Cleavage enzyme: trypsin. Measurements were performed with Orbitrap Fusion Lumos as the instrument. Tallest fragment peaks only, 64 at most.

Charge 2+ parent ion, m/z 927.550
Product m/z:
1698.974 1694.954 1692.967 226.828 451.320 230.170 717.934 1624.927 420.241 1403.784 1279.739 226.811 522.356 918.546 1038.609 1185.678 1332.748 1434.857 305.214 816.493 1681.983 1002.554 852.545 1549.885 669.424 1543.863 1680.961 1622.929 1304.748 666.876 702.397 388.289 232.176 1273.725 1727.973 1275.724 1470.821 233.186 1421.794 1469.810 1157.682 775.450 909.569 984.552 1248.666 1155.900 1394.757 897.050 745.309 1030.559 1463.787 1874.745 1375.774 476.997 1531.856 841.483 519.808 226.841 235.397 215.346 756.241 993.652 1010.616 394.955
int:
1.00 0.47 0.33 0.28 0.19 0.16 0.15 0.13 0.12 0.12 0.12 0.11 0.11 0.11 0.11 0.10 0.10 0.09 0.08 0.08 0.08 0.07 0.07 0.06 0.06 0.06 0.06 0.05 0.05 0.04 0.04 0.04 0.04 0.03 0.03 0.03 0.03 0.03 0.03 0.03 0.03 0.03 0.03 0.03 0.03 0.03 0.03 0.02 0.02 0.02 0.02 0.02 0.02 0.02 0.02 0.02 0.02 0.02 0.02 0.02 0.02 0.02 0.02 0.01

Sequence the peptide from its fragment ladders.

The precursor appears at m/z 927.550 with charge 2+; its neutral mass is 1853.085 Da.

Reading the y ions from the C-terminus, with water plus a proton (19.018) as the start:
y1 451.320: +432.302 = K(+304.21)
y2 522.356: +71.036 = A
y3 669.424: +147.068 = F
y4 816.493: +147.069 = F
y ion 1002.554: +186.061 = possibly W, or A + D, or E + G (order not shown)
y ion 1434.857: +432.303 = K(+304.21)
Gap from the last y ion to MH+: 419.24 = D with the terminal +304.21

b ions read from the N-terminal end; the starting point is a proton (1.007):
b1 420.241: +419.234 = D with the terminal +304.21
b2 852.545: +432.304 = K(+304.21)
b3 909.569: +57.024 = G
b4 1038.609: +129.040 = E
b5 1185.678: +147.069 = F
b6 1332.748: +147.070 = F
b7 1403.784: +71.036 = A
Going from the last b ion to the whole peptide (MH+ minus water): 432.30 = K(+304.21)

The sequence assigned to this spectrum is [+304.2071]-DK[+304.2071]GEFFAK[+304.2071], and its computed mass is 1853.087 Da.

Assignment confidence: secure, 99%
Matched peaks: whole tag 305.214; b1 420.241; y1 451.320; b4^2+ 519.808; y2 522.356; b6^2+ 666.876; y3 669.424; b7^2+ 702.397; y7^2+ 717.934; y4 816.493; b2 852.545; b3 909.569; p-H2O^2+ 918.546; y6-H2O 984.552; y6 1002.554; a4 1010.616; b4 1038.609; a5 1157.682; b5 1185.678; a6 1304.748; b6 1332.748; b7 1403.784; y7 1434.857